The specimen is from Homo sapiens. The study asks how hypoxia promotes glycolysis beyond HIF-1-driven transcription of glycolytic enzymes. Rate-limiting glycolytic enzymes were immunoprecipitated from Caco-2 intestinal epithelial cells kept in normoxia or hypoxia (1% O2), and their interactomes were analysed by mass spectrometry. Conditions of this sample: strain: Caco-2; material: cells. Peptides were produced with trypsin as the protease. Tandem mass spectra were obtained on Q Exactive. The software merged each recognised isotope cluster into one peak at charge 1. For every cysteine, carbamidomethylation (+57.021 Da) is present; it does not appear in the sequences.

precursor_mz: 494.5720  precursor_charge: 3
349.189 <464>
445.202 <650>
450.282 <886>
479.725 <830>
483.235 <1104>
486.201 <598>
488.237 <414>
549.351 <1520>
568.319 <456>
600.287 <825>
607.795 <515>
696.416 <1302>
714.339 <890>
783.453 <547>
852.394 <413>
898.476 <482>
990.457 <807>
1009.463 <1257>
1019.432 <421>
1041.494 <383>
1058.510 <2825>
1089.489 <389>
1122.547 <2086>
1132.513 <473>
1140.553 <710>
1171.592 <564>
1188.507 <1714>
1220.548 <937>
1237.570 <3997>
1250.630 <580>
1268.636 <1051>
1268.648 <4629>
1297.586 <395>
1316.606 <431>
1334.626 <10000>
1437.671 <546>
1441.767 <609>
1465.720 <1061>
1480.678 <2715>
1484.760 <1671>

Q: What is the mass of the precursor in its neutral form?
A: (m/z − 1.00728) × 3 = 1480.694 Da.

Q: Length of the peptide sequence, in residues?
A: 13 amino acid residues.

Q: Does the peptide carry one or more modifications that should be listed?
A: No, there is none to report.

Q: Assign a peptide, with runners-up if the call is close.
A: FPDLSAHNNHMAK
Confidence: near certain
Close rivals: -

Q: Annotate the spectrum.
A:
* 349.189 = y3
* 600.287 = y5
* 714.339 = y6
* 1009.463 = y9
* 1122.547 = y10
* 1220.548 = y11-NH3
* 1237.570 = y11
* 1316.606 = y12-H2O
* 1334.626 = y12

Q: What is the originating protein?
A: Creatine kinase B-type (CKB, P12277), residues 20 to 32.

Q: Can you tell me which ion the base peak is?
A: The peak at m/z 1334.626 is y12: the last 12 residues (PDLSAHNNHMAK), charge 1+.

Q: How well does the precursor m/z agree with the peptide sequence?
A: Using the theoretical m/z of 494.5700, one obtains an error of +4.1 ppm.

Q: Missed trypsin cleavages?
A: No site was missed.